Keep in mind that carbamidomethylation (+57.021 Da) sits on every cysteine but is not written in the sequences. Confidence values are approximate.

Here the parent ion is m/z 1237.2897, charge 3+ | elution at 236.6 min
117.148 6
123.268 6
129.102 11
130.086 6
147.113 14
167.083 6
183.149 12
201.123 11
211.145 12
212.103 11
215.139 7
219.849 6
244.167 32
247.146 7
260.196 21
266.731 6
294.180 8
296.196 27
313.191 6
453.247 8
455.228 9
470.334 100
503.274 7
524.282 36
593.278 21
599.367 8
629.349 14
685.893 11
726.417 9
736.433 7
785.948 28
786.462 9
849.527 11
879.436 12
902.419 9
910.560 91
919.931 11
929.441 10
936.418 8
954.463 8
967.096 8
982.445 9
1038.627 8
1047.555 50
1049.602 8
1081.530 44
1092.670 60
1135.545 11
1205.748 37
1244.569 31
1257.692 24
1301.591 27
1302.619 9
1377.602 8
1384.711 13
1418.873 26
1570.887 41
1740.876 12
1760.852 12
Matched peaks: 129.102 (y1-18) | 130.086 (y1-17) | 147.113 (y1) | 260.196 (y2) | 455.228 (b3) | 470.334 (y4) | 599.367 (y5) | 910.560 (y8) | 919.931 (b16-18^2) | 982.445 (b8) | 1038.627 (y9) | 1081.530 (b9) | 1244.569 (b10) | 1301.591 (b11)
Sequence: KYYPTAEEVYGPEVETIVQEEDTQPLTEPIIK isolated at M+1
Assignment confidence: 0.75
Other possibilities: KYYPTAEEVYGPEVETIVQEEDTQ[Deamidated]PLTEPIIK, 0.10; another sequence or form, 0.15
From protein: 116 kDa U5 small nuclear ribonucleoprotein component (EFTUD2, Q15029) | Location: 64-95 | Taxon: Homo sapiens | Precursor neutral mass: 3708.847 Da (M+1 peak)

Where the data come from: Species: Homo sapiens. Experimental condition: material: cell line; strain: IOSE7576. The proteins underwent trypsin digestion. Ion dissociation was performed by HCD.